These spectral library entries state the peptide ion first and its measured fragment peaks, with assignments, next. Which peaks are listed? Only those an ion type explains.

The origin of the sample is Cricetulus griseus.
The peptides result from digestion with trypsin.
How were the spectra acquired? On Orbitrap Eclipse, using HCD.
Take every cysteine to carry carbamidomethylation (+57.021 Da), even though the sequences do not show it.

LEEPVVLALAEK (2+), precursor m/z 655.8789
147.113 (156) (y1+)
215.139 (719) (a2+)
243.133 (858) (b2+)
296.198 (120) (int(PVV))
347.193 (102) (y3+)
372.178 (167) (b3+)
470.299 (423) (y9++)
531.311 (175) (y5+)
644.397 (406) (y6+)
743.475 (340) (y7+)
842.540 (85) (y8+)
939.588 (999) (y9+)
1068.636 (275) (y10+)
1197.666 (106) (y11+)
Est. probability: 0.99